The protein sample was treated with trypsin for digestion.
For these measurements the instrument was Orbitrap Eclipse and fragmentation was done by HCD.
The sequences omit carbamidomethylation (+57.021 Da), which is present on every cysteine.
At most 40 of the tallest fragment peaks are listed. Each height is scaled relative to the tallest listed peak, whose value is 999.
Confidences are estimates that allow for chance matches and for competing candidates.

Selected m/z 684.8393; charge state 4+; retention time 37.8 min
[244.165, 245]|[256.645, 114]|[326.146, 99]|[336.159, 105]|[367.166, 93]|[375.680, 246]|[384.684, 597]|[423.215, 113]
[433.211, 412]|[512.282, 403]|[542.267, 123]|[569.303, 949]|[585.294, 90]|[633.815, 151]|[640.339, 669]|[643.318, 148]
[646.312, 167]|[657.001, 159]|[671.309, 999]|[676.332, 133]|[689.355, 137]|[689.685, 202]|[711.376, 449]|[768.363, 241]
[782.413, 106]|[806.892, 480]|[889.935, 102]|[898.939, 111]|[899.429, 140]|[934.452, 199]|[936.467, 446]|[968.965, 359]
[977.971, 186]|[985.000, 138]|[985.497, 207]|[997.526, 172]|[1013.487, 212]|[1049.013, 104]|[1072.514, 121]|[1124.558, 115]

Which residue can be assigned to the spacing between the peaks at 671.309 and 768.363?
The peaks are 97.054 apart, matching proline (P) with residue mass 97.053.

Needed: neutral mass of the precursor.
That works out to 2735.328 Da: (m/z − 1.00728) × 4.

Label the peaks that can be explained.
244.165 y2, 512.282 y5, 256.645 y5^2, 569.303 y6, 640.339 y7, 711.376 y8, 782.413 y9, 1124.558 y13, 936.467 y20^2, 985.000 y21^2, 657.001 y21^3, 689.355 y22^3, 542.267 b4, 671.309 b5, 336.159 b5^2, 768.363 b6, 384.684 b6^2, 433.211 b7^2, 806.892 b14^2, 898.939 b16^2, 934.452 b17^2, 977.971 b18^2, 1013.487 b19^2, 1049.013 b20^2, 375.680 b6-H2O^2, 889.935 b16-H2O^2, 968.965 b18-H2O^2, 643.318 a5, 326.146 internal-GPGN, 689.685 y22^3 M+1, 985.497 y21^2 M+1

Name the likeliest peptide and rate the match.
- QRQEEPPPGPQRPDPSASAAAGPGNPK | 0.99

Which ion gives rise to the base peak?
m/z: 671.309 | Ion: b5 | Description: the first 5 residues (QRQEE), charge 1+